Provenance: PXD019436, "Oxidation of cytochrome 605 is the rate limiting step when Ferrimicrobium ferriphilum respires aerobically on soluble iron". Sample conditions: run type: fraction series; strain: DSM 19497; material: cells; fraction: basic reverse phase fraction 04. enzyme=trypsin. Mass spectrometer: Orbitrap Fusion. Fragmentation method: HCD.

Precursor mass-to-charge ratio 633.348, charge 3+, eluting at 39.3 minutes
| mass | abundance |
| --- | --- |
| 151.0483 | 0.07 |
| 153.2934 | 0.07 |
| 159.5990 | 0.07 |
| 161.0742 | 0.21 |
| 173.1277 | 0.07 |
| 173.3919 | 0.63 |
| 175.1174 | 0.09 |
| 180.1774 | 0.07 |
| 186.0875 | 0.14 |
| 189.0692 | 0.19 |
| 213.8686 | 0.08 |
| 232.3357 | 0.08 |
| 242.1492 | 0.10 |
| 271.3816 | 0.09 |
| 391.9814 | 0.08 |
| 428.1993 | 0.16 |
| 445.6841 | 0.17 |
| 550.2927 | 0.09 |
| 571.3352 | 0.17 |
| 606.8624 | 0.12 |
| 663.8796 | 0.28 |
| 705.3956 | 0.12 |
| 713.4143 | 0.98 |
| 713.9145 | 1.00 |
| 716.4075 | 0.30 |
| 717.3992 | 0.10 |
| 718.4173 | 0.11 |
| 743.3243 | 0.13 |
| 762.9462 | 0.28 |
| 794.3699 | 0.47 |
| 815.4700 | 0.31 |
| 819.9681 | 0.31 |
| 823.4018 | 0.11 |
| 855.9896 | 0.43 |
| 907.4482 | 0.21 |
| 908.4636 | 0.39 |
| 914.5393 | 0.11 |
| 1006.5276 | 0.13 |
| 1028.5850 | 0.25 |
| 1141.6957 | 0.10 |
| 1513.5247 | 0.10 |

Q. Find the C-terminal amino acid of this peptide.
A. R, arginine.

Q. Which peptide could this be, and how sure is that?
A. GMANVVNALNVVGDVAAKR, 99%

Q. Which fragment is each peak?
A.
* 161.0742 = a2
* 175.1174 = y1
* 186.0875 = int AN
* 189.0692 = b2
* 242.1492 = int VAA
* 571.3352 = y11 2+
* 606.8624 = y12 2+
* 663.8796 = y13 2+
* 713.4143 = y14 2+
* 713.9145 = y14 2+ isotope
* 716.4075 = y7
* 762.9462 = y15 2+
* 815.4700 = y8
* 819.9681 = y16 2+
* 914.5393 = y9
* 1028.5850 = y10

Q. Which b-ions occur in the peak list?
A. b2.

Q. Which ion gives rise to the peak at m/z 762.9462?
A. The peak at m/z 762.9462 belongs to y15 2+, i.e. the last 15 residues (VVNALNVVGDVAAKR), charge 2+.

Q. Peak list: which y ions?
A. y1, y7, y8, y9, y10, y11, y12, y13, y14, y15 and y16.

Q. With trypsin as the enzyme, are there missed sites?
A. 1 missed, following K18.